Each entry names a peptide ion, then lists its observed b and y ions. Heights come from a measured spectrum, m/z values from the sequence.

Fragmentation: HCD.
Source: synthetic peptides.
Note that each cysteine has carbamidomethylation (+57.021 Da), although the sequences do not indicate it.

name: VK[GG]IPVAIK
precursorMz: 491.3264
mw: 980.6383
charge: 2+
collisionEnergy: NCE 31
msms:
  147.113: 36  # y1
  260.197: 16  # y2
  276.679: 1  # b4^2
  331.234: 20  # y3
  342.214: 20  # b2
  430.302: 4  # y4
  441.792: 18  # y7^2
  455.298: 25  # b3
  527.355: 100  # y5
  552.350: 3  # b4
  640.439: 86  # y6
  722.456: 25  # b6
  835.540: 5  # b7
  882.577: 16  # y7

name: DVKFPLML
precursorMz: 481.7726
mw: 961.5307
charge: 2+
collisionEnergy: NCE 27
msms:
  132.102: 52  # y1
  215.103: 7  # b2
  263.142: 44  # y2
  294.163: 5  # b5^2
  343.198: 5  # b3
  350.705: 2  # b6^2
  416.225: 2  # b7^2
  473.279: 7  # y4
  490.266: 20  # b4
  620.348: 6  # y5
  700.403: 100  # b6
  748.443: 31  # y6
  831.443: 35  # b7

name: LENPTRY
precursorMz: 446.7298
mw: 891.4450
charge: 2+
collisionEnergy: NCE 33
msms:
  182.081: 16  # y1
  243.134: 34  # b2
  268.645: 9  # y4^2
  338.182: 5  # y2
  357.177: 4  # b3
  439.230: 5  # y3
  536.283: 65  # y4
  650.326: 100  # y5
  779.368: 37  # y6

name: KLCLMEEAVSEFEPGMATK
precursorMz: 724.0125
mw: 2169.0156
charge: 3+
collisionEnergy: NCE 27
msms:
  147.113: 6  # y1
  248.160: 5  # y2
  302.660: 8  # y6^2
  319.198: 10  # y3
  402.217: 2  # b3
  440.715: 2  # y8^2
  450.238: 4  # y4
  452.717: 11  # b7^2
  488.236: 12  # b8^2
  507.260: 3  # y5
  515.301: 4  # b4
  537.770: 6  # b9^2
  548.753: 2  # y10^2
  581.286: 7  # b10^2
  604.312: 100  # y6
  645.807: 3  # b11^2
  646.341: 10  # b5
  733.355: 30  # y7
  775.384: 12  # b6
  880.423: 57  # y8
  904.427: 35  # b7
  975.464: 84  # b8
  1009.466: 23  # y9
  1074.532: 32  # b9
  1096.498: 63  # y10
  1195.566: 7  # y11
  1290.607: 14  # b11
  1437.675: 2  # b12
  1566.718: 2  # b13

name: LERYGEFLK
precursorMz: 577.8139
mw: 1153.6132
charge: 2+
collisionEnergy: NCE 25
msms:
  147.113: 74  # y1
  243.134: 5  # b2
  260.197: 27  # y2
  374.685: 2  # b6^2
  399.235: 8  # b3
  407.265: 26  # y3
  448.219: 14  # b7^2
  456.751: 28  # y7^2
  504.761: 7  # b8^2
  521.272: 4  # y8^2
  536.308: 1  # y4
  562.298: 2  # b4
  593.329: 3  # y5
  619.320: 2  # b5
  748.362: 45  # b6
  756.393: 7  # y6
  895.431: 70  # b7
  912.494: 4  # y7
  1008.515: 100  # b8
  1041.536: 2  # y8

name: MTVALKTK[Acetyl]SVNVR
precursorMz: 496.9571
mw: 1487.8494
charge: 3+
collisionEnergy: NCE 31
msms:
  175.119: 8  # y1
  233.095: 26  # b2
  274.187: 3  # y2
  332.164: 2  # b3
  388.230: 8  # y3
  423.246: 2  # y7^2
  487.299: 67  # y4
  543.835: 45  # y9^2
  551.320: 2  # b10^2
  574.331: 29  # y5
  579.354: 96  # y10^2
  628.888: 100  # y11^2
  679.412: 65  # y12^2
  744.436: 27  # y6
  745.428: 5  # b7
  845.484: 89  # y7
  973.579: 32  # y8
  1086.663: 9  # y9
  1157.700: 7  # y10

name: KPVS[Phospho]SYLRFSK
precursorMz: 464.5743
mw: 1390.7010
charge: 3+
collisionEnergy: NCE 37
msms:
  147.113: 59  # y1
  226.155: 18  # b2
  234.145: 31  # y2
  325.223: 10  # b3
  381.213: 27  # y3
  407.235: 20  # y6^2
  450.751: 10  # y7^2
  537.314: 45  # y4
  650.398: 100  # y5
  813.462: 63  # y6
  900.494: 53  # y7